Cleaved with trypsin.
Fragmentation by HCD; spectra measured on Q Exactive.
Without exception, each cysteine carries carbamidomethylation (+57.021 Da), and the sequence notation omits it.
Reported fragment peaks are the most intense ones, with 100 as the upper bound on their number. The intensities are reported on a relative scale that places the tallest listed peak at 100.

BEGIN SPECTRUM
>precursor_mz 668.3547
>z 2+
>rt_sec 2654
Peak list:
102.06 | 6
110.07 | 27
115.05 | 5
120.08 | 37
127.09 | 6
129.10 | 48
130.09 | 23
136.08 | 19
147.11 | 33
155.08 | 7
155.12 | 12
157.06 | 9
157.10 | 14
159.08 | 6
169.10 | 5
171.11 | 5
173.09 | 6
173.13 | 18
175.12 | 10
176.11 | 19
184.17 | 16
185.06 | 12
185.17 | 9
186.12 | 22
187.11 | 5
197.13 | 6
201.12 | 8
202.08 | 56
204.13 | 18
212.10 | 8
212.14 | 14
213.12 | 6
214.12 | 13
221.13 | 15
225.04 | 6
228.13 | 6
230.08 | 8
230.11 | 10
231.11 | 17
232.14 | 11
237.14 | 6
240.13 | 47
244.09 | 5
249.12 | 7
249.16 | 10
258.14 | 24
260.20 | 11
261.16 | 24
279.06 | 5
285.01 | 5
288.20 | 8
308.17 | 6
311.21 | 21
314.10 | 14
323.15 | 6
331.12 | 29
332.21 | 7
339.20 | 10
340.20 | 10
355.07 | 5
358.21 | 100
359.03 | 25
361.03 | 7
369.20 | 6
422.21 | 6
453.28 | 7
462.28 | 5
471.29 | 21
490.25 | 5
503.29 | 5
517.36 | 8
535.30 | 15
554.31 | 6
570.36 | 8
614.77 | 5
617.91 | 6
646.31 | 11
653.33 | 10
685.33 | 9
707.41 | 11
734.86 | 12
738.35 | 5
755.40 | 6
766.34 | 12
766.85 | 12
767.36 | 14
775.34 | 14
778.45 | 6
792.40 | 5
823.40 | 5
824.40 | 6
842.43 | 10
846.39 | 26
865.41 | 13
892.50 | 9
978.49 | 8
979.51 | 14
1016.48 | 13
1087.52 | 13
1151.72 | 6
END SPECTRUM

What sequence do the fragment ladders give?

Since the precursor at m/z 668.3547 has charge 2+, its neutral mass is 1334.695 Da.

y ladder as read from the C-terminus, with water plus a proton (19.018) as the base:
y1 147.11: +128.09 = K
y2 204.13: +57.02 = G
y3 261.16: +57.03 = G
y4 358.21: +97.05 = P
y5 471.29: +113.08 = L/I
y6 570.36: +99.07 = V
y7 707.41: +137.05 = H
y8 778.45: +71.04 = A
y9 892.50: +114.05 = N
How far from the last y ion to MH+? 443.20 = residues not identified by this step

Stepping through the b ions from the N-terminus, beginning from a proton (1.007):
b2 202.08: +201.07 = a gap (could be N + S, in either order)
b3 331.12: +129.04 = E
b ion 766.34: +435.22 = residues not identified by this step
b ion 865.41: +99.07 = V
b ion 978.49: +113.08 = L/I

Between the cleavages of b 331.12 and y 892.50, by the precursor mass: 113.09 = L/I

The steps fix (201.07 Da)ELNAHVLPGGK, where a mass stands for residues that they leave open. Read L as L or I.

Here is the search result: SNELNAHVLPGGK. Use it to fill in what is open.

201.07: SN, 201.075 by calculation
Whole peptide: calculated 1334.694 Da, measured 1334.695.

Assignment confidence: 99%
Ions assigned: 358.21 y4, 202.08 b2, 129.10 y1-H2O, 147.11 y1, 331.12 b3, 110.07 immonium H, 261.16 y3, 130.09 y1-NH3, 186.12 y2-H2O, 471.29 y5, 204.13 y2, 314.10 b3-NH3, 865.41 b8, 766.34 b7, 185.06 b2-NH3, 707.41 y7, 892.50 y9, 978.49 b9, 570.36 y6, 212.10 internal PGG, 323.15 internal NAH, 422.21 internal NAHV, 308.17 internal AHV, 778.45 y8, 102.06 immonium E, 503.29 y10 2+, 187.11 y2-NH3, 738.35 a7